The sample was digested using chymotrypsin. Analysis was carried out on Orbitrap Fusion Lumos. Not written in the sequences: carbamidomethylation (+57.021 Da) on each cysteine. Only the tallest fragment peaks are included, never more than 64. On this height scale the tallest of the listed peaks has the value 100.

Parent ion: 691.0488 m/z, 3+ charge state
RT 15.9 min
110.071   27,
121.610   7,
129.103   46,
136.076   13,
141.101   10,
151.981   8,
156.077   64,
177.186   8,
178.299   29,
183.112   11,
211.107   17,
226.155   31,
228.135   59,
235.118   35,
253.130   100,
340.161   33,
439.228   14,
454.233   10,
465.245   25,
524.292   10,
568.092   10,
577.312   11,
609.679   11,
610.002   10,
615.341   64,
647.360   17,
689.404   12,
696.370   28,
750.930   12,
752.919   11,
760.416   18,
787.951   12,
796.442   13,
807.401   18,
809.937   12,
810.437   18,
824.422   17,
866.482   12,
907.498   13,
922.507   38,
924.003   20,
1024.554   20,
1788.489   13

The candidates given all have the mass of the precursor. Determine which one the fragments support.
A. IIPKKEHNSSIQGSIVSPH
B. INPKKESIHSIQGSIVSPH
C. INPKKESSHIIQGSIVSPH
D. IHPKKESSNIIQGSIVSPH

Answer: B
Matching the b and y ions to the spectrum gives 10 for A, 13 for B, 11 for C and 9 for D.

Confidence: 99%
Ion assignments:
  156.077 y1
  253.130 y2
  340.161 y3
  439.228 y4
  696.370 y7
  824.422 y8
  1024.554 y10
  809.937 y15^2
  922.507 y17^2
  615.341 y17^3
  228.135 b2
  524.292 b9^2
  760.416 b14^2
  866.482 b16^2
  235.118 y2-18
  807.401 y8-17
  211.107 b2-17
  226.155 int PK
  110.071 immonium H
  810.437 y15^2 isotope